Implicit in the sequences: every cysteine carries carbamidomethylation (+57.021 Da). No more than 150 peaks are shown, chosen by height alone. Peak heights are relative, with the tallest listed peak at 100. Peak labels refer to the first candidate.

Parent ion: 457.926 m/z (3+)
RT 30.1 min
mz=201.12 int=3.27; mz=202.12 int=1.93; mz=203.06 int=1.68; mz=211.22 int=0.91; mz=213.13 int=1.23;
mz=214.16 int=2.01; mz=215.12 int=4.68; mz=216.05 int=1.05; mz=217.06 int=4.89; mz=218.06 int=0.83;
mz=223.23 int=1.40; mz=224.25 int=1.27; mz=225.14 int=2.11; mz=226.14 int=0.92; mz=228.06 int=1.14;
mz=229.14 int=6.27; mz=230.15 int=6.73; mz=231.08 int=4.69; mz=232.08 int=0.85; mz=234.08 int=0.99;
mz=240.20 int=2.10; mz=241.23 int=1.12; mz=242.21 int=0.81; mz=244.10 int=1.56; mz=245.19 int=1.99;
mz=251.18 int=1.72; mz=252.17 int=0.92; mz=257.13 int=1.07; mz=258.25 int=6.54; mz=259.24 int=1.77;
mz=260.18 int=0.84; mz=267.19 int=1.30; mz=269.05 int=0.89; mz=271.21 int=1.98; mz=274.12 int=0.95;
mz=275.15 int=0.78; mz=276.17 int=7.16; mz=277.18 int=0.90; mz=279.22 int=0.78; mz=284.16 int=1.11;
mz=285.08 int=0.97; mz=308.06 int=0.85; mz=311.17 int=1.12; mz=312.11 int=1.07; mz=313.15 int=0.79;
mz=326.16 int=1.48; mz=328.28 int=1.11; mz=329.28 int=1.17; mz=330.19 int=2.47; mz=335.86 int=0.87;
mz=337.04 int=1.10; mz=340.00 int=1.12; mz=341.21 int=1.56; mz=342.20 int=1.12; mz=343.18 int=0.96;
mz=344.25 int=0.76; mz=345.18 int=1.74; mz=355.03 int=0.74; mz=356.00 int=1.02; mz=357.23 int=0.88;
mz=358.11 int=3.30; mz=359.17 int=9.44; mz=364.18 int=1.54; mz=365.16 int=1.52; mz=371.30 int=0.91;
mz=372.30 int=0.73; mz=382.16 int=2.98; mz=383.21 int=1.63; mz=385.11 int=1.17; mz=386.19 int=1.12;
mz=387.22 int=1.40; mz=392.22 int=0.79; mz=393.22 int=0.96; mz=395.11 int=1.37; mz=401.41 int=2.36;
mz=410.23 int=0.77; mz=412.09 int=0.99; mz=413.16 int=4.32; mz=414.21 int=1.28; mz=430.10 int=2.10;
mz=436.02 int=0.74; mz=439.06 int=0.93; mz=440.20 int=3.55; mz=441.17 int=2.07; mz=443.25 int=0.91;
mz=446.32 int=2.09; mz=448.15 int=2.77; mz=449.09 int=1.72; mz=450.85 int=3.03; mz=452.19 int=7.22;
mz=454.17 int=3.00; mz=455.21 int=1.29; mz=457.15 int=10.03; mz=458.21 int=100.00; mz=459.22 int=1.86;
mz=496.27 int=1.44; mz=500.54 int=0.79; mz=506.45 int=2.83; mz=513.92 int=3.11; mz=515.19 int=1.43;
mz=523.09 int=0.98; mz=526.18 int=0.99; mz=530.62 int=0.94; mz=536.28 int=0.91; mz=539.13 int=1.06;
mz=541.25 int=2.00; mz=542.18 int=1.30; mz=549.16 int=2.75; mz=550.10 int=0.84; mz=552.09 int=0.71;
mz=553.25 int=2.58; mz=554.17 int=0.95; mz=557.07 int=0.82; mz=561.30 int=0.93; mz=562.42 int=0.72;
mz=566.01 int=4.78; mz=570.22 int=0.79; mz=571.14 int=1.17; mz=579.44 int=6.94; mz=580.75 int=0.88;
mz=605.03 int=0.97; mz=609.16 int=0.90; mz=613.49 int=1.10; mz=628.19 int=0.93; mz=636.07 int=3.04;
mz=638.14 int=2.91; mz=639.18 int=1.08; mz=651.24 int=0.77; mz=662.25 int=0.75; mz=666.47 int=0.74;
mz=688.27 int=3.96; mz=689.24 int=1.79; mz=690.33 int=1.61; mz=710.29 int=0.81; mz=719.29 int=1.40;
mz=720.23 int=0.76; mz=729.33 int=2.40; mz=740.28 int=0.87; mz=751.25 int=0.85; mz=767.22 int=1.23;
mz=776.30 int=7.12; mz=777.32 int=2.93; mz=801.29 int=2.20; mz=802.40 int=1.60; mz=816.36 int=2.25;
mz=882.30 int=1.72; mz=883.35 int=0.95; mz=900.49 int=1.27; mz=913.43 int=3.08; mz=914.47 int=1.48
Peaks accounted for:
m/z 276.17: y2 +EK
m/z 413.16: y3 +H
m/z 541.25: y4 +K
m/z 688.27: y5 +F
m/z 401.41: y6^2+ +L
m/z 900.49: y7 +V
m/z 450.85: y7^2+
m/z 566.01: y9^2+ +TE
m/z 666.47: b6-18
m/z 452.19: prec-18^3+
m/z 414.21: y3 M+1
m/z 689.24: y5 M+1
Possible peptides:
  QITEVLFKHEK [99%]
Molecular formula: C63H102N16O18
Share of listed intensity explained: 10%
Cleavages seen: 7 of 10
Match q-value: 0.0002
From protein: Oligopeptide transport ATP-binding protein OppD (oppD, P24136)
Taxon: Bacillus subtilis
Residues whose order the peaks leave open: Q1-I2, T3-E4, E10-K11

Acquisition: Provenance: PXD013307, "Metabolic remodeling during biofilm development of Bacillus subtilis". Organism(s): Bacillus subtilis subsp. subtilis NCIB 3610 = ATCC 6051 = DSM 10. Experimental condition: strain: NCIB 3610; material: pellicle biofilm cells; time: 32 h. The sample was digested using trypsin. The method of fragmentation was HCD. The fragment scans are low resolution (about ±0.5 m/z).